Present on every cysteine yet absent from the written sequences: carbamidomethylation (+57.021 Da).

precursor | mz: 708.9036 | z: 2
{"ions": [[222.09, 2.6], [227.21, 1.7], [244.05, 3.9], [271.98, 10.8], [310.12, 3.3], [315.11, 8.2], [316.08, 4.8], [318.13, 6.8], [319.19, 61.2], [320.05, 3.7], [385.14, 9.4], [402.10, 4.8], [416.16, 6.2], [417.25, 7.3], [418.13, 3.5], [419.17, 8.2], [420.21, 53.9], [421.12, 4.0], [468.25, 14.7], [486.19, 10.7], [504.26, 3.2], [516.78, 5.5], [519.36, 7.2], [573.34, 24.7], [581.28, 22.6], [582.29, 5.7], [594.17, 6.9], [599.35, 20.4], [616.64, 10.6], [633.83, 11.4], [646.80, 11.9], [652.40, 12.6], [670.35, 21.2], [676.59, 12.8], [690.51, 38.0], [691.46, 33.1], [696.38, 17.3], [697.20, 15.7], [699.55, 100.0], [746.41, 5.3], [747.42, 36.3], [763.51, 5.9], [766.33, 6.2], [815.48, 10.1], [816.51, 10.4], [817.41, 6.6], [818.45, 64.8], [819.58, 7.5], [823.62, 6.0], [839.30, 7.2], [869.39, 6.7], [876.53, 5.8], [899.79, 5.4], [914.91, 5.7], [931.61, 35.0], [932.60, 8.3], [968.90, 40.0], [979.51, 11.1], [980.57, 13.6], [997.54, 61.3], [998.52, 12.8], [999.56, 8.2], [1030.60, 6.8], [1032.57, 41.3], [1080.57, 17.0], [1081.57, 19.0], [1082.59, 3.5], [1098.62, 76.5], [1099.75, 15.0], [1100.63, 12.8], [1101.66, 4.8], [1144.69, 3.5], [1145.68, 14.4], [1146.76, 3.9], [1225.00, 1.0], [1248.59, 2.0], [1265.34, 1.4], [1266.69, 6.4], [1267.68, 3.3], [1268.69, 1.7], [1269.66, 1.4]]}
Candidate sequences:
- DGVLTLANNVTPAK[+4.0251]: 0.99
Mods: a SILAC label on K14 | Precursor error: +0.3 ppm | Explained intensity: 69% | Cleavages seen: 10 of 13 | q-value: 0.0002 | Organism: Homo sapiens
Marked peaks: 699.55 (prec-H2O++), 1098.62 (b11), 818.45 (y8), 997.54 (b10), 319.19 (y3), 420.21 (y4), 1032.57 (y10), 747.42 (y7), 931.61 (y9), 573.34 (y11++), 581.28 (b6-H2O), 670.35 (b7), 599.35 (b6), 1081.57 (b11-NH3), 1080.57 (b11-H2O), 1099.75 (b11 isotope), 468.25 (b5-H2O), 1145.68 (y11), 980.57 (b10-NH3), 998.52 (b10 isotope), 652.40 (b7-H2O), 979.51 (b10-H2O), 271.98 (b3), 486.19 (b5), 385.14 (b4), 932.60 (y9 isotope), 819.58 (y8 isotope), 519.36 (y5), 1266.69 (b13), 766.33 (b8-H2O), 516.78 (y10++), 421.12 (y4 isotope), 1146.76 (y11 isotope), 244.05 (a3), 1082.59 (b11-NH3 isotope), 1267.68 (b13 isotope), 222.09 (y2), 1248.59 (b13-H2O)

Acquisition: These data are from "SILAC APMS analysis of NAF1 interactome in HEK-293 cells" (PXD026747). Sample: Homo sapiens. The sample: strain: Flp-In T-REx 293; material: cells; time: 3 h induction. Proteins were subjected to digestion with trypsin. The data come from LTQ Orbitrap Elite. Fragment tolerance: 0.5 m/z.